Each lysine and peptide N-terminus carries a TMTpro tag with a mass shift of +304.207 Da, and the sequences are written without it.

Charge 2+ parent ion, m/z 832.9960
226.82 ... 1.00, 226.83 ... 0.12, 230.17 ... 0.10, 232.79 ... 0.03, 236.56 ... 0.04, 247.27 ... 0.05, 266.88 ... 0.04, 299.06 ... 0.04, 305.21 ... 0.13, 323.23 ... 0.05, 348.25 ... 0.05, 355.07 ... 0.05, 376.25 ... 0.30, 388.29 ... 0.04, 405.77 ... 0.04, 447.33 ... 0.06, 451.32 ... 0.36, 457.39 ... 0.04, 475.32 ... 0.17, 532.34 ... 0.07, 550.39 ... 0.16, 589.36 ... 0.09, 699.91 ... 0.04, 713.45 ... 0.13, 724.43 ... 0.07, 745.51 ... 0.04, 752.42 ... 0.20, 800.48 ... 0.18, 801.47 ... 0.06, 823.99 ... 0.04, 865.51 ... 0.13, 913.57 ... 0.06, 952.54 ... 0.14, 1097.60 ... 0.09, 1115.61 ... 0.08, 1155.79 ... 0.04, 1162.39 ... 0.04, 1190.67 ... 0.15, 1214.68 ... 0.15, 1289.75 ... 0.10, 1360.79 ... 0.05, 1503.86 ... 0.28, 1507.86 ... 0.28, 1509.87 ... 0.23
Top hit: AVGGYLSYVK, almost certain, 99%
Elemental formula: C66[13C]14H127N13[15N]4O20
Calculated mass: 1663.9794 Da
Intensity explained: 52%
Backbone bonds with an ion: 9 of 9
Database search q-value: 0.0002
Neutral mass: 1663.977 Da
Fragment assignments:
  305.21 intact tag
  348.25 a1
  376.25 b1
  447.33 a2
  451.32 y1
  475.32 b2
  532.34 b3
  550.39 y2
  589.36 b4
  713.45 y3
  724.43 a5
  752.42 b5
  800.48 y4
  823.99 prec-H2O++
  865.51 b6
  913.57 y5
  952.54 b7
  1097.60 b8-H2O
  1115.61 b8
  1190.67 y8
  1214.68 b9
  1289.75 y9

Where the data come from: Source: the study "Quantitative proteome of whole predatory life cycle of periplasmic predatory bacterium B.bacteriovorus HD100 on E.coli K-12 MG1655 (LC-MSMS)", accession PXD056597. Organism(s): Bdellovibrio bacteriovorus HD100. The sample: strain: HD100 and K-12 MG1655; material: cell pellet; genotype: wild type; medium: Ca/HEPES buffer. For digestion, trypsin was used. Acquisition instrument: Orbitrap Fusion Lumos.